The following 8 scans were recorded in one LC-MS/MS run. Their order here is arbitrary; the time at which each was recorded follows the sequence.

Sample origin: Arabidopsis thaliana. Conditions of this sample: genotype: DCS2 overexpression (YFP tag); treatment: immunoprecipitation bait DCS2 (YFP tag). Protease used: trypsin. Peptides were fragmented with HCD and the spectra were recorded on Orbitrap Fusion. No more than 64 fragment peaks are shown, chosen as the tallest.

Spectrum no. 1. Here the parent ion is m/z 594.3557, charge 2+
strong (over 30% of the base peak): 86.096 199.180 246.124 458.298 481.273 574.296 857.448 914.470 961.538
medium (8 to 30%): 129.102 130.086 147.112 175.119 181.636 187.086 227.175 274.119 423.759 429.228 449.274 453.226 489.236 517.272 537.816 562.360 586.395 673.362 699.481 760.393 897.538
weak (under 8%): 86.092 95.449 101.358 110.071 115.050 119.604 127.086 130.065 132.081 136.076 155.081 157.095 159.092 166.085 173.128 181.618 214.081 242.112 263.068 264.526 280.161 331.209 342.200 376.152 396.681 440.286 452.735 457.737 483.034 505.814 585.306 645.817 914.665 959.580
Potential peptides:
* LIDM[+15.9949]LKPTIK (prob. 0.99)
Matched peaks:
a(2)	199.18
y(8)++	481.27
y(4)	458.30
immonium L/I	86.10
y(8)	961.54
y(8)-CH4SO	897.54
precursor-CH4SO++	562.36
y(1)	147.11
y(1)-H2O	129.10
y(6)	699.48
y(8)-CH4SO++	449.27
y(5)	586.40
y(9)++	537.82
b(2)	227.18
y(1)-NH3	130.09
y(7)++	423.76
b(4)	489.24
int. IDM[+15.9949]	376.15
y(9)-CH4SO++	505.81
b(3)	342.20
y(4)-H2O	440.29
RT: 49.7 min

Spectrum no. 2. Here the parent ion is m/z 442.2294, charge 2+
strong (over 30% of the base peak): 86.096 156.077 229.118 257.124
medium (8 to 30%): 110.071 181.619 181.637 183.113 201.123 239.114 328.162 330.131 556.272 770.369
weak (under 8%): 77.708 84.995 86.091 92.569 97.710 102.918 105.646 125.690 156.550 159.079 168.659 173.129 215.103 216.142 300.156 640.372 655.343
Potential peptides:
* IDVDIATH (prob. 0.99)
Matched peaks:
immonium L/I	86.10
y(1)	156.08
y(2)	257.12
b(2)	229.12
a(2)	201.12
y(3)	328.16
y(7)	770.37
immonium H	110.07
y(2)-H2O	239.11
int. DVD	330.13
y(5)	556.27
y(6)	655.34
int. DIA	300.16
int. DV	215.10
RT: 47.7 min

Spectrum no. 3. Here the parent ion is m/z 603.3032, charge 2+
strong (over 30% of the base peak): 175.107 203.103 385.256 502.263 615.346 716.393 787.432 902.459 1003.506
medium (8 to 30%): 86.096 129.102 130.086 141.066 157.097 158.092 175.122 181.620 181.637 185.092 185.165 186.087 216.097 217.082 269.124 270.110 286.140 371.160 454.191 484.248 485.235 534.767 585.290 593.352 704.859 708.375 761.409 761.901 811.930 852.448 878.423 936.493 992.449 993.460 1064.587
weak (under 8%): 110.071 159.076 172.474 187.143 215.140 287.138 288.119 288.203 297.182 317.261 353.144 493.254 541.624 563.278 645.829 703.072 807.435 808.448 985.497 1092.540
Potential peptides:
* TTTDATLPTER (prob. 0.99)
Matched peaks:
y(4)	502.26
y(9)	1003.51
y(6)	716.39
y(7)	787.43
y(5)	615.35
a(2)	175.11
b(2)	203.10
b(2)-H2O	185.09
y(1)-NH3	158.09
immonium L/I	86.10
int. TD	217.08
b(3)-H2O	286.14
int. TDA-H2O	270.11
y(4)-H2O	484.25
y(4)-NH3	485.24
y(1)	175.12
y(2)-NH3	287.14
int. TL	215.14
y(9)-H2O++	493.25
int. TDA	288.12
int. TL-CO	187.14
y(9)-H2O	985.50
RT: 31.7 min

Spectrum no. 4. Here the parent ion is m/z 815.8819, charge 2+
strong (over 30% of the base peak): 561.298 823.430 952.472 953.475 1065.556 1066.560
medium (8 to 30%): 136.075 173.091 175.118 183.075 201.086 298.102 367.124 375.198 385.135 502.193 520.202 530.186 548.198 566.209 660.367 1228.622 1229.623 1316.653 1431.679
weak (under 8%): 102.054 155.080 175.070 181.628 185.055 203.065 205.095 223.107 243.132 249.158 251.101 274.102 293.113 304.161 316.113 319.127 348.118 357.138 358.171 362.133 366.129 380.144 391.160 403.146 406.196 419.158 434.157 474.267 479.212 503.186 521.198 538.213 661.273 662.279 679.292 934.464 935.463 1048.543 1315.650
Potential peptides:
* EADSYIEYVSVAER (prob. 0.99)
Matched peaks:
y(8)	952.47
y(9)	1065.56
y(7)	823.43
y(5)	561.30
y(6)	660.37
b(4)-H2O	385.14
immonium Y	136.08
b(2)-H2O	183.08
b(3)-H2O	298.10
y(1)	175.12
y(3)	375.20
b(5)-H2O	548.20
a(2)	173.09
y(10)	1228.62
b(2)	201.09
b(5)	566.21
int. SY	251.10
y(4)	474.27
int. DSY-H2O	348.12
a(5)	538.21
b(3)	316.11
int. SY-CO	223.11
int. DS	203.07
y(8)-H2O	934.46
int. YIE	406.20
b(4)	403.15
int. EY	293.11
int. DSY	366.13
y(11)	1315.65
y(2)	304.16
int. DS-CO	175.07
int. IE	243.13
int. ADS	274.10
y(3)-NH3	358.17
int. DSYI	479.21
b(6)	679.29
int. DS-H2O	185.06
a(1)	102.05
RT: 83.9 min

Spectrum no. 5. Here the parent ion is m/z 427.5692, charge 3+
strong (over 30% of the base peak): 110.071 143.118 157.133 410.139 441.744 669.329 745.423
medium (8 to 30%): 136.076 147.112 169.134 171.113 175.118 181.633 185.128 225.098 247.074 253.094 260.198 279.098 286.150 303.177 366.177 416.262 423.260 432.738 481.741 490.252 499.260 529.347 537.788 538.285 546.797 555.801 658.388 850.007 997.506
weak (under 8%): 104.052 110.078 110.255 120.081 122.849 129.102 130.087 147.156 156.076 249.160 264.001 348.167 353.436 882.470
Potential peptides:
* GLLDHSELLQR (prob. 0.99)
Matched peaks:
a(2)	143.12
y(6)	745.42
y(7)++	441.74
immonium H	110.07
y(7)-H2O++	432.74
int. DH	253.09
y(5)	658.39
y(4)	529.35
int. LDH	366.18
y(3)	416.26
y(1)	175.12
y(8)-H2O++	490.25
int. HS	225.10
b(2)	171.11
y(2)	303.18
y(9)++	555.80
y(8)++	499.26
y(8)	997.51
y(9)-H2O++	546.80
y(2)-NH3	286.15
y(7)	882.47
RT: 65.9 min

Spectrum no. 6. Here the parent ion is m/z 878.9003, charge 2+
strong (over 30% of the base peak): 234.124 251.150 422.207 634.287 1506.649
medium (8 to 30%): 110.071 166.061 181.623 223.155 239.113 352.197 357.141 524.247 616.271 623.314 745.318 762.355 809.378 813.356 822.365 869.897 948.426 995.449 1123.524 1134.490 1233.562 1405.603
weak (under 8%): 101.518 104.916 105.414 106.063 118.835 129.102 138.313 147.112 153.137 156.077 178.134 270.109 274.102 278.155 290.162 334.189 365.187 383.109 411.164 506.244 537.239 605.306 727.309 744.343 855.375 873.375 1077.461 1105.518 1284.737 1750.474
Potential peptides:
* LHTGDVGEWQPDGSMK (prob. 0.99)
Matched peaks:
y(6)	634.29
b(2)	251.15
y(4)	422.21
y(14)	1506.65
a(2)	223.16
b(3)	352.20
y(15)-H2O++	813.36
y(13)	1405.60
y(7)-NH3	745.32
b(10)	1123.52
y(10)	1134.49
immonium H	110.07
y(15)++	822.37
precursor-H2O++	869.90
y(11)	1233.56
y(6)-H2O	616.27
b(8)	809.38
y(8)	948.43
y(7)	762.36
b(6)	623.31
int. PDGS	357.14
b(9)	995.45
b(5)	524.25
int. HT	239.11
y(5)	537.24
b(10)-H2O	1105.52
y(3)	365.19
y(2)	278.16
int. PDG	270.11
y(9)	1077.46
int. HTGD	411.16
y(7)-H2O	744.34
y(1)-H2O	129.10
b(3)-H2O	334.19
b(6)-H2O	605.31
int. TGD	274.10
y(1)	147.11
b(5)-H2O	506.24
RT: 53.4 min

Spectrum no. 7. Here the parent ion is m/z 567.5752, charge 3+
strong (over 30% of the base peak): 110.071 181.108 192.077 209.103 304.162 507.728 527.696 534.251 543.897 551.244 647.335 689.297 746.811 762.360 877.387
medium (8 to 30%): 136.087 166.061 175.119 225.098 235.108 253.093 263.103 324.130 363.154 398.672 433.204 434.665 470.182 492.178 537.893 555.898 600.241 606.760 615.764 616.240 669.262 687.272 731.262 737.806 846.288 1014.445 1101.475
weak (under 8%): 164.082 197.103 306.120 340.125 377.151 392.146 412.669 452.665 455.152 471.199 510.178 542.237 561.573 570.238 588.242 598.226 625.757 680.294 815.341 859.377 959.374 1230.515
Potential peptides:
* AHDFESHDDITEER (prob. 0.99)
Matched peaks:
b(2)	209.10
y(7)	877.39
y(12)++	746.81
y(13)+++	543.90
immonium H	110.07
y(6)	762.36
y(4)	534.25
y(2)	304.16
y(5)	647.34
a(2)	181.11
y(8)++	507.73
y(9)++	551.24
b(9)++	527.70
y(11)++	689.30
y(1)	175.12
b(3)	324.13
int. DF-CO	235.11
int. HD	253.09
y(9)	1101.48
y(8)	1014.45
b(8)++	470.18
y(12)-H2O++	737.81
b(6)	687.27
int. DF	263.10
y(10)++	615.76
int. SH	225.10
y(3)	433.20
b(6)-H2O	669.26
y(10)-H2O++	606.76
b(5)	600.24
b(7)++	412.67
y(9)-H2O++	542.24
b(3)-H2O	306.12
y(10)	1230.52
int. DFE	392.15
y(13)++	815.34
precursor-H2O+++	561.57
y(7)-H2O	859.38
int. SH-CO	197.10
int. SHDD	455.15
b(4)	471.20
int. SHD	340.13
y(11)-H2O++	680.29
b(11)-H2O++	625.76
RT: 28.3 min

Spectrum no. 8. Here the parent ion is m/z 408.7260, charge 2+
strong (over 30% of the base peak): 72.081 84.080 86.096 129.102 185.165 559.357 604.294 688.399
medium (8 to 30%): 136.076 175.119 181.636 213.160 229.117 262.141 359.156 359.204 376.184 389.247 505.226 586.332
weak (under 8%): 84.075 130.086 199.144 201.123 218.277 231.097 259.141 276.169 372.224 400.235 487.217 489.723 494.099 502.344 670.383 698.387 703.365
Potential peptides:
* LVVENDK (prob. 0.99)
Matched peaks:
immonium K-NH3	84.08
immonium L/I	86.10
a(2)	185.17
y(1)-H2O	129.10
y(5)	604.29
immonium V	72.08
y(3)	376.18
y(4)	505.23
b(2)	213.16
y(2)	262.14
y(3)-NH3	359.16
y(4)-H2O	487.22
y(6)	703.37
y(1)-NH3	130.09
RT: 18.1 min